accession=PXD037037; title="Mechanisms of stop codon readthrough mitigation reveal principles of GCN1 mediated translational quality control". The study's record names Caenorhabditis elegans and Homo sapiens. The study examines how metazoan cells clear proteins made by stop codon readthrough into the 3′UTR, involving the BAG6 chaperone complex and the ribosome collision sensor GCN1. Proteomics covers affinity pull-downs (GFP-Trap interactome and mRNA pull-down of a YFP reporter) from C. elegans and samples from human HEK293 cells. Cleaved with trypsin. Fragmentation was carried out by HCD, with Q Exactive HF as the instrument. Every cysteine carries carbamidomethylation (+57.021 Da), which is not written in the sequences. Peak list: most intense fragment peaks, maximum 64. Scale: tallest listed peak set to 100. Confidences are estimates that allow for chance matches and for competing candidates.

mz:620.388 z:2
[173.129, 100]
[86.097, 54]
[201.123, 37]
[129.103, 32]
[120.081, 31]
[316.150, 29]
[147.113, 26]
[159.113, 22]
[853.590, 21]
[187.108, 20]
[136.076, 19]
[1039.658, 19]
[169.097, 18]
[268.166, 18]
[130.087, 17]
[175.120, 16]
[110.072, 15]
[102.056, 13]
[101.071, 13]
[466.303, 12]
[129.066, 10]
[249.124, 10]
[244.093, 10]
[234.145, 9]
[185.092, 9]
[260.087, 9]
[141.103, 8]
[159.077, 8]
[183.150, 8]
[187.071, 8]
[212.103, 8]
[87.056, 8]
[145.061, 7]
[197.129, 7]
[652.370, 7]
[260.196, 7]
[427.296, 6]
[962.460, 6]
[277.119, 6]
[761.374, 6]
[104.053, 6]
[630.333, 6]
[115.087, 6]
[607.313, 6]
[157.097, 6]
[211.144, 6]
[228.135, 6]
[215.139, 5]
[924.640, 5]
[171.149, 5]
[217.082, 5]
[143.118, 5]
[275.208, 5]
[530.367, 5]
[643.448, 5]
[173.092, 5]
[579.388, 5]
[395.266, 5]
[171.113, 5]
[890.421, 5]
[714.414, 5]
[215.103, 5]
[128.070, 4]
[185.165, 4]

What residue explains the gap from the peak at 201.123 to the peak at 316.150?
The observed gap, 115.027, agrees with the residue mass of aspartate (D), 115.027.

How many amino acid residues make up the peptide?
A total of 12 residues.

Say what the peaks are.
a2 (173.129) | imm(L/I) (86.097) | b2 (201.123) | y1-H2O (129.103) | b3 (316.150) | y1 (147.113) | y8 (853.590) | VD-CO internal (187.108) | y10 (1039.658) | AP internal (169.097) | y1-NH3 (130.087) | PILAA internal (466.303) | AP-CO internal (141.103) | DA-CO internal (159.077) | PI-CO internal (183.150) | DA internal (187.071) | y8^2 (427.296) | PI internal (211.144) | y2 (275.208) | y5 (530.367) | y6 (643.448) | PILAAI internal (579.388) | APIL internal (395.266) | VD internal (215.103)

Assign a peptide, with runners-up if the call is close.
TVDAPILAAIKK (secure, 99%)